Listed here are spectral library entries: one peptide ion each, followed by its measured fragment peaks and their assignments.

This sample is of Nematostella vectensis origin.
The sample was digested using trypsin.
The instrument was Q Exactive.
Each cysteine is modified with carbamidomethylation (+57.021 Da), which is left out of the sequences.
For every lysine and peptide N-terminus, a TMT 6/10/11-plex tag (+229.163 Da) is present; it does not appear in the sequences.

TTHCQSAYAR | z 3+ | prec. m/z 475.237
1. 101.071(8) = imm. Q
2. 110.071(100) = imm. H
3. 111.055(12)
4. 112.087(6) = imm. R-NH3
5. 114.066(4)
6. 115.087(2)
7. 116.016(9)
8. 116.070(4)
9. 133.043(54) = imm. C(cam)
10. 136.075(25) = imm. Y
11. 144.011(3)
12. 158.092(10) = y1-NH3
13. 161.038(2)
14. 175.119(35) = y1
15. 176.159(6)
16. 178.064(14)
17. 181.060(3)
18. 198.087(3)
19. 207.112(5) = internal AY-CO
20. 211.118(2)
21. 229.129(9) = y2-NH3
22. 230.170(11) = cleaved tag
23. 235.107(5) = internal AY
24. 246.155(8) = y2
25. 248.180(3)
26. 262.163(3)
27. 287.191(2)
28. 289.096(5) = internal CQ
29. 303.222(4) = a1
30. 322.138(3) = internal SAY
31. 331.217(20) = b1
32. 358.118(3) = internal CQS-H2O
33. 376.127(2) = internal CQS
34. 388.238(14)
35. 392.192(7) = y3-NH3
36. 404.270(10) = a2
37. 409.218(10) = y3
38. 414.254(13) = b2-H2O
39. 431.282(4)
40. 432.265(50) = b2
41. 480.255(15) = y4
42. 497.303(10)
43. 525.297(10)
44. 541.328(54) = a3
45. 551.312(5) = b3-H2O
46. 567.287(37) = y5
47. 569.323(38) = b3
48. 586.349(16)
49. 638.345(9)
50. 677.336(5) = y6-H2O
51. 678.319(12) = y6-NH3
52. 695.346(15) = y6
53. 701.358(15) = a4
54. 729.356(9) = b4
55. 746.381(7)
56. 766.403(3)
57. 838.350(4) = y7-NH3
58. 855.376(17) = y7
59. 857.411(6) = b5
60. 869.465(2)
61. 871.473(6)
62. 926.432(5) = b6-H2O
63. 944.445(3) = b6
64. 997.469(2) = b7-H2O
Conf.: confident

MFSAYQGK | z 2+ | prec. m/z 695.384
1. 101.071(2) = imm. Q
2. 110.071(11)
3. 120.080(5) = imm. F
4. 136.075(9) = imm. Y
5. 140.046(3)
6. 156.076(2)
7. 158.091(2)
8. 158.135(5)
9. 175.118(8)
10. 175.155(2)
11. 176.159(15)
12. 188.159(10)
13. 229.165(2)
14. 230.169(100) = cleaved tag
15. 248.179(10)
16. 276.167(2)
17. 288.133(2) = internal FSA-H2O
18. 306.143(2) = internal FSA
19. 313.242(2)
20. 317.201(2)
21. 333.214(18) = a1
22. 361.209(36) = b1
23. 376.274(19) = y1
24. 387.199(2)
25. 430.284(2)
26. 432.293(2)
27. 433.295(29) = y2
28. 447.310(2)
29. 473.325(3)
30. 480.283(6) = a2
31. 508.277(20) = b2
32. 543.339(2) = y3-H2O
33. 544.328(5) = y3-NH3
34. 561.353(19) = y3
35. 567.316(2) = a3
36. 577.297(3) = b3-H2O
37. 595.309(20) = b3
38. 634.370(3)
39. 638.350(4) = a4
40. 648.333(3) = b4-H2O
41. 666.344(21) = b4
42. 686.426(2)
43. 724.416(21) = y4
44. 795.451(13) = y5
45. 801.411(6) = a5
46. 829.406(17) = b5
47. 846.430(4)
48. 861.494(3)
49. 872.422(3)
50. 882.484(19) = y6
51. 929.470(4) = a6
52. 957.464(15) = b6
53. 1014.491(5) = b7
54. 1029.551(28) = y7
55. 1032.495(5)
56. 1075.495(3)
57. 1160.593(12)
58. 1214.610(8)
59. 1215.588(4)
60. 1231.627(34)
61. 1232.623(74)
62. 1232.770(2)
63. 1235.712(2)
64. 1371.741(4)
Conf.: confident

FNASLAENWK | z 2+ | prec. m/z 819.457
1. 102.055(2) = imm. E
2. 110.071(14)
3. 120.081(3) = imm. F
4. 136.075(6)
5. 140.047(2)
6. 158.136(6)
7. 159.091(6) = imm. W
8. 175.118(6)
9. 176.159(16)
10. 188.159(11)
11. 229.166(5)
12. 230.170(100) = cleaved tag
13. 248.180(6)
14. 255.109(2)
15. 313.243(2)
16. 349.243(14) = a1
17. 375.271(2)
18. 376.275(34) = y1
19. 377.237(22) = b1
20. 394.264(2)
21. 400.275(2)
22. 463.283(4) = a2
23. 473.327(2)
24. 489.359(2)
25. 491.280(21) = b2
26. 513.360(3)
27. 534.322(10) = a3
28. 562.316(12) = b3
29. 562.355(14) = y2
30. 621.354(4) = a4
31. 631.339(3) = y9++
32. 649.349(21) = b4
33. 659.369(2) = y3-NH3
34. 676.396(21) = y3
35. 693.431(3)
36. 697.443(2)
37. 734.438(6) = a5
38. 744.424(4) = b5-H2O
39. 762.433(18) = b5
40. 787.430(2) = y4-H2O
41. 805.437(14) = y4
42. 810.448(9) = p-H2O++
43. 810.941(25) = p-NH3++
44. 833.469(15) = b6
45. 876.474(18) = y5
46. 934.524(3)
47. 962.512(16) = b7
48. 979.541(2)
49. 989.558(8) = y6
50. 1048.560(1)
51. 1076.571(19)
52. 1147.628(9) = y8
53. 1234.636(3) = a9
54. 1243.658(1) = y9-H2O
55. 1244.639(2)
56. 1261.670(12) = y9
57. 1262.639(6) = b9
58. 1280.641(3)
59. 1408.735(9)
60. 1461.751(2)
61. 1462.757(8)
62. 1479.776(24)
63. 1480.773(47)
64. 1591.892(1)
Conf.: confident

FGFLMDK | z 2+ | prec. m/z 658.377
1. 100.103(2)
2. 110.071(12)
3. 120.080(8) = imm. F
4. 136.075(5)
5. 158.135(3)
6. 175.118(7)
7. 176.159(17)
8. 188.158(9)
9. 229.166(3)
10. 230.169(100) = cleaved tag
11. 248.180(10)
12. 253.092(2)
13. 287.190(3)
14. 303.221(6)
15. 313.206(2)
16. 318.180(1) = internal GFL
17. 329.237(2)
18. 331.216(39)
19. 334.172(2)
20. 343.253(3)
21. 349.242(10) = a1
22. 350.190(2)
23. 359.246(2) = y1-NH3
24. 372.279(2)
25. 375.271(3)
26. 376.274(48) = y1
27. 377.237(13) = b1
28. 400.273(2)
29. 406.263(2) = a2
30. 416.305(14)
31. 426.289(5)
32. 434.258(12) = b2
33. 443.315(2)
34. 444.300(66)
35. 473.325(2)
36. 489.357(2)
37. 491.300(8) = y2
38. 529.388(14)
39. 539.371(1)
40. 553.331(10) = a3
41. 556.400(2)
42. 557.383(95)
43. 580.233(2)
44. 581.326(19) = b3
45. 614.404(21)
46. 614.443(6)
47. 622.339(13) = y3
48. 630.435(14)
49. 640.419(8)
50. 649.371(1) = p-H2O++
51. 687.369(2)
52. 694.409(14) = b4
53. 735.423(9) = y4
54. 781.383(2)
55. 797.451(1) = a5
56. 825.447(6) = b5
57. 882.494(4) = y5
58. 939.512(17) = y6
59. 940.474(20) = b6
60. 958.482(6)
61. 1001.479(3)
62. 1086.581(10)
63. 1140.591(7)
64. 1157.616(33)
Conf.: confident

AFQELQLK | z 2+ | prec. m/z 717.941
1. 100.103(3)
2. 102.055(3) = imm. E
3. 110.071(19)
4. 120.081(8) = imm. F
5. 136.075(5)
6. 158.135(8)
7. 175.118(9)
8. 176.159(19)
9. 188.159(11)
10. 219.146(3)
11. 230.169(100) = cleaved tag
12. 248.180(7)
13. 273.211(10) = a1
14. 301.206(18) = b1
15. 315.258(2)
16. 330.232(7)
17. 343.253(6)
18. 358.227(17)
19. 376.274(48) = y1
20. 401.270(3)
21. 429.265(13)
22. 433.297(2)
23. 443.316(2)
24. 448.275(4) = b2
25. 471.311(11)
26. 475.343(20)
27. 489.359(5) = y2
28. 514.354(3)
29. 542.348(6)
30. 574.410(5)
31. 576.334(3) = b3
32. 617.417(4) = y3
33. 618.377(5)
34. 643.396(4)
35. 648.388(8)
36. 665.416(11)
37. 671.390(20)
38. 684.459(2)
39. 702.468(11)
40. 705.375(5) = b4
41. 733.405(20)
42. 764.484(10)
43. 770.458(7)
44. 787.485(11)
45. 817.492(5)
46. 818.459(3) = b5
47. 859.542(2) = y5
48. 861.465(9)
49. 893.525(7)
50. 904.126(2)
51. 946.514(4) = b6
52. 960.532(21)
53. 964.565(6)
54. 1006.612(5)
55. 1059.599(13) = b7
56. 1077.626(5)
57. 1126.641(7)
58. 1134.667(7) = y7
59. 1205.706(8)
60. 1259.721(6)
61. 1276.748(17)
62. 1277.741(55)
63. 1370.816(4)
64. 1416.856(5)
Conf.: confident

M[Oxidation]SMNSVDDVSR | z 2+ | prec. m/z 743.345
1. 112.087(2) = imm. R-NH3
2. 158.092(2) = y1-NH3
3. 175.118(11) = y1
4. 176.159(2)
5. 187.107(1)
6. 188.159(1)
7. 202.174(1)
8. 230.169(9) = cleaved tag
9. 245.124(5) = y2-NH3
10. 262.150(2) = y2
11. 285.211(2)
12. 292.193(2)
13. 313.206(3)
14. 343.208(1) = y3-H2O
15. 346.227(2)
16. 361.218(18) = y3
17. 377.205(1) = b1
18. 400.238(1) = b2-CH4SO
19. 476.245(13) = y4
20. 531.278(2) = b3-CH4SO
21. 645.320(2) = b4-CH4SO
22. 667.328(4)
23. 689.332(2)
24. 732.352(3) = b5-CH4SO
25. 735.833(2)
26. 777.370(1) = y7
27. 831.422(2) = b6-CH4SO
28. 891.412(2) = y8
29. 945.426(1)
30. 946.446(7) = b7-CH4SO
31. 1022.454(5) = y9
32. 1061.473(12) = b8-CH4SO
33. 1109.484(6) = y10
34. 1111.597(1)
35. 1117.454(3)
36. 1125.471(2) = b8
37. 1160.541(2) = b9-CH4SO
38. 1192.525(3)
39. 1246.535(3)
40. 1263.558(6)
41. 1264.555(16)
42. 1328.551(1)
43. 1403.672(6)
44. 1421.684(100)
Conf.: confident